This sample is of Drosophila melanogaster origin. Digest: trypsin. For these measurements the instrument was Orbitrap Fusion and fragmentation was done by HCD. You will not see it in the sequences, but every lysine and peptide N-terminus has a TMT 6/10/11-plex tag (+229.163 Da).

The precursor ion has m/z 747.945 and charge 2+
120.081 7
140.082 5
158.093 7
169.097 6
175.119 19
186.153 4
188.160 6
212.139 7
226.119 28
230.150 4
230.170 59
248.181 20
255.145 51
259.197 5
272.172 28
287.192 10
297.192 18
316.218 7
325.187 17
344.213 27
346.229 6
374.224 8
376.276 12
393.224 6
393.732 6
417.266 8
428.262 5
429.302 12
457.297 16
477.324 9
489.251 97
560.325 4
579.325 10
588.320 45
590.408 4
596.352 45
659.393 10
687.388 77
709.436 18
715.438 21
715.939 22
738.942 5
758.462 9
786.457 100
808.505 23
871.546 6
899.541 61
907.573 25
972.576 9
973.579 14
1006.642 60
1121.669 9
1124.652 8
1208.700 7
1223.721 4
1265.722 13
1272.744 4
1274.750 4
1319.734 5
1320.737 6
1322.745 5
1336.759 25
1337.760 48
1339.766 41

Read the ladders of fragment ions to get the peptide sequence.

The precursor at m/z 747.945 with charge 2+ has a neutral mass of 1493.875 Da.

The y ions, taken from the C-terminus, build up from water plus a proton (19.018):
y1 175.119: +156.101 = R
y2 272.172: +97.053 = P
y 428.262: +156.090 = a gap, perhaps R, or G + V
y 596.352: +168.090 = a gap, perhaps A + P
y 709.436: +113.084 = L/I
y 808.505: +99.069 = V
y 907.573: +99.068 = V
y 1006.642: +99.069 = V
y 1121.669: +115.027 = D
y 1208.700: +87.031 = S
Last y ion to MH+: 286.18 = G with the terminal +229.16

b ions in order from the N-terminus, measured from a proton (1.007):
b1 287.192: +286.185 = G with the terminal +229.16
b2 374.224: +87.032 = S
b3 489.251: +115.027 = D
b4 588.320: +99.069 = V
b5 687.388: +99.068 = V
b6 786.457: +99.069 = V
b7 899.541: +113.084 = L/I
b 1124.652: +225.111 = a gap, perhaps P + Q
b 1223.721: +99.069 = V
Going from the last b ion to the whole peptide (MH+ minus water): 253.15 = a gap, perhaps P + R

The complement of y 428.262 lies 57.02 from b 1124.652: G

Partial sequence: GSDVVVL<gap 168.090>GVPR. L = Leu or Ile.

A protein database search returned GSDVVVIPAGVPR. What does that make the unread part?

168.090 Da is PA, whose residues add up to 168.090.
Calculated mass 1493.877 Da; observed 1493.875 Da.

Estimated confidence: 0.99
Identified fragments: y1+ = 175.119; y2+ = 272.172; y4+ = 428.262; y6+ = 596.352; y7+ = 709.436; y8+ = 808.505; y9+ = 907.573; y10+ = 1006.642; y11+ = 1121.669; y12+ = 1208.700; b1+ = 287.192; b2+ = 374.224; b3+ = 489.251; b4+ = 588.320; b5+ = 687.388; b6+ = 786.457; b7+ = 899.541; b10+ = 1124.652; b11+ = 1223.721; y1-NH3+ = 158.093; y2-NH3+ = 255.145; y6-NH3+ = 579.325; a1+ = 259.197; a2+ = 346.229; a4+ = 560.325; a5+ = 659.393; a6+ = 758.462; a7+ = 871.546; prec-H2O++ = 738.942; internal PA = 169.097; internal PAG = 226.119; internal PAGV = 325.187; intact tag = 230.170